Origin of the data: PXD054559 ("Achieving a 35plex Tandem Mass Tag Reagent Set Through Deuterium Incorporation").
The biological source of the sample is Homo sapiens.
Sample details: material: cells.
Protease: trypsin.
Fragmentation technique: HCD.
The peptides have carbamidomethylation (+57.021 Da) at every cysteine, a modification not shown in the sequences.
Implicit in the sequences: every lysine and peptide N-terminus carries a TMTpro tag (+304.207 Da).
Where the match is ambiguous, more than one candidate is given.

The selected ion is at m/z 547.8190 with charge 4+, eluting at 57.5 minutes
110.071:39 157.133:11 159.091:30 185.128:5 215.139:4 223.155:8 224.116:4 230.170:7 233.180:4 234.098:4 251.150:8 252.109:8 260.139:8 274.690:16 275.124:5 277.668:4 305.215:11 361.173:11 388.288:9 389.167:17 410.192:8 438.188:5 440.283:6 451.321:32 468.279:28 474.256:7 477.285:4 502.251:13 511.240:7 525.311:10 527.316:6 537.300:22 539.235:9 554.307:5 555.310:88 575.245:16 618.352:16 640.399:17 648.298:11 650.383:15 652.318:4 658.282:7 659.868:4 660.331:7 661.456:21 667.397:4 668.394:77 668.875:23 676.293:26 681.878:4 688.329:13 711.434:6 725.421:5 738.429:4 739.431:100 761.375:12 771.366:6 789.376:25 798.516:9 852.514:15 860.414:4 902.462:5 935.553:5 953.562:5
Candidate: YSIAITWGGHHIPK
Certainty: 99%
Lower-ranked matches: n/a
Elemental formula: C91[13C]14H160N22[15N]4O24 | Precursor error: +0.9 ppm | Matched intensity: 73% | Cleavages seen: 11 of 13 | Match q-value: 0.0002 | Protein: Filamin-B (FLNB, O75369) | Protein positions: 523-536
Ion assignments: imm. H (110.071) | int IA-CO (157.133) | imm. W (159.091) | int IA (185.128) | int IT (215.139) | int HI-CO (223.155) | int HI (251.150) | int GGH (252.109) | y2^2 (274.690) | int HH (275.124) | whole tag (305.215) | int GGHH (389.167) | int WGGH (438.188) | a1 (440.283) | y1 (451.321) | b1 (468.279) | y7^2 (525.311) | a2 (527.316) | b2-H2O (537.300) | b2 (555.310) | y8^2 (618.352) | a3 (640.399) | b3-H2O (650.383) | y9-H2O^2 (659.868) | y3 (661.456) | b3 (668.394) | y9^2 (668.875) | a4 (711.434) | y10^2 (725.421) | b4 (739.431) | y4 (798.516) | b5 (852.514) | b6-H2O (935.553) | b6 (953.562)